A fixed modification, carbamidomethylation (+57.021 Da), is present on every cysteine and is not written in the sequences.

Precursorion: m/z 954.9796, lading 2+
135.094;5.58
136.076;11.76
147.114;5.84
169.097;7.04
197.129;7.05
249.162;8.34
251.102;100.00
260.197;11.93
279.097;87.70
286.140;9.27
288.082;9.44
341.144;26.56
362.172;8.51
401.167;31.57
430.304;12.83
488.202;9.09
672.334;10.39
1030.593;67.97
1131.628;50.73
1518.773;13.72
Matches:
  DYIGDDVTPENFLAVLK | good, 90%
PTMs: none
Calculated monoisotopic mass: 1907.9517 Da
Precursor mass error: -3.7 ppm
Protein match: Legumain (lgmn, Q6NYJ7)
Neutral mass: 1907.945 Da
Residues whose order the peaks leave open: D1-Y2, I3-V7, P9-L13, A14-V15
Peak labels: 136.076 immonium Y | 147.114 y1 | 251.102 a2 | 260.197 y2 | 279.097 b2 | 286.140 internal IGD | 288.082 internal GDD | 341.144 internal PEN | 401.167 internal IGDD | 430.304 y4 | 672.334 internal PENFLA | 1030.593 y9 | 1131.628 y10

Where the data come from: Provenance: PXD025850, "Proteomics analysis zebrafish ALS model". The sample derives from Danio rerio. Sample conditions: material: whole larvae; time: 6 days post fertilization. Proteolysis: trypsin. Instrument used: Q Exactive.